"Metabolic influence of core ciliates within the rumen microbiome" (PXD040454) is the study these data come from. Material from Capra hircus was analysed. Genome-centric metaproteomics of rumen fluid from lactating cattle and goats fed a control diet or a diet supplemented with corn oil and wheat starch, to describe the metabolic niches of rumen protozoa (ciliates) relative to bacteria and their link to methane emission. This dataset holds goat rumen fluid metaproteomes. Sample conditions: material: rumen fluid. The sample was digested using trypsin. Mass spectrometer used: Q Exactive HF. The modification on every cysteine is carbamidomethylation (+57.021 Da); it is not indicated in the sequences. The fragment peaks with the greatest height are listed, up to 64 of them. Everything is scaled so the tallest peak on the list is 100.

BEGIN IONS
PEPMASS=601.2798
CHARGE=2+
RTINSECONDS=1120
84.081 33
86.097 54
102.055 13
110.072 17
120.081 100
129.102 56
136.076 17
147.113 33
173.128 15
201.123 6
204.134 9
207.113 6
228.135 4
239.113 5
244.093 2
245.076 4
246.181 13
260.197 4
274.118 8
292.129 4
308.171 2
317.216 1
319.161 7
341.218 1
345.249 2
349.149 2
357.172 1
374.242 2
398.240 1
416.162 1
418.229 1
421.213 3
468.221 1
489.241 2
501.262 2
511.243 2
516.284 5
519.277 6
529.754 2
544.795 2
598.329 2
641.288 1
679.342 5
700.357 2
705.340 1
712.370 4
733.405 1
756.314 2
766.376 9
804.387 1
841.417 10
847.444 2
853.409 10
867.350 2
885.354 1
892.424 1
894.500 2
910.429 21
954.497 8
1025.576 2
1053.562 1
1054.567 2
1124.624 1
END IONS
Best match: GSFGSSCSSVVK
Conf.: secure
Not ruled out: n/a
Theoretical neutral mass: 1200.5445 Da; Precursor error: +0.5 ppm; Share of listed intensity explained: 55%; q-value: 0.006; Protein match: Keratin 78 (KRT78, A0A452G5E2); Protein's organism: Capra hircus; Measured neutral mass: 1200.545 Da
Matched peaks:
120.081,imm. F
129.102,y1-H2O
84.081,imm. K-NH3
147.113,y1
910.429,y9
246.181,y2
853.409,y8
766.376,y7
274.118,b3-H2O
679.342,y6
292.129,b3
345.249,y3
349.149,b4
892.424,y9-H2O